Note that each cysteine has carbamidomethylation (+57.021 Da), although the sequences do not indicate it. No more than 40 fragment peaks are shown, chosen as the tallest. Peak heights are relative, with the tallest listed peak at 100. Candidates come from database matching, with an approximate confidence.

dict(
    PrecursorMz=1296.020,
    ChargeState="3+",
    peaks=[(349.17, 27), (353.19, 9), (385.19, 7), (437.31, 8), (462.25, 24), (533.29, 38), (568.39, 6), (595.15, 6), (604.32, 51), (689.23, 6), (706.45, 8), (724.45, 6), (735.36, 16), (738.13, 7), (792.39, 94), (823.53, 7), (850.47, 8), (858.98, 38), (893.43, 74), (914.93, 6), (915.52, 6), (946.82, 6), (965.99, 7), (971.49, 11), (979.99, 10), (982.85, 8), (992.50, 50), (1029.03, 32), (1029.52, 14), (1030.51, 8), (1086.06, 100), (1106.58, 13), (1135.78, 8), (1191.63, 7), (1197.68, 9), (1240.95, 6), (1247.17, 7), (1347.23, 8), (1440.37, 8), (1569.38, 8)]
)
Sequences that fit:
1) YFSFPGELLMRMLQ(deam)MLVLPLIISSLVTGMAALDSK [30%]
2) YFSFPGELLMRMLQMLVLPLIISSLVTGMAALDSK isolated at M+1 [30%]
3) YFSFPGELLMR(cit)MLQMLVLPLIISSLVTGMAALDSK [15%]
Measured neutral mass: 3885.038 Da
Annotation under the best match:
349.17,y3
462.25,y4
533.29,y5
604.32,y6
735.36,y7
792.39,y8
893.43,y9
914.93,b15-NH3^2
971.49,b16-NH3^2
979.99,b16^2
992.50,y10
1029.52,b17^2
1086.06,b18^2

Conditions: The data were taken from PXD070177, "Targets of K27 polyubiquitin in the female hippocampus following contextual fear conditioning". The biological source of the sample is Rattus norvegicus. The sample: strain: Sprague-Dawley; material: dorsal hippocampus CA1; extract: K27 polyubiquitin immunoprecipitation; sex: female. Digestion enzyme: trypsin. Measured on Bruker Daltonics timsTOF series.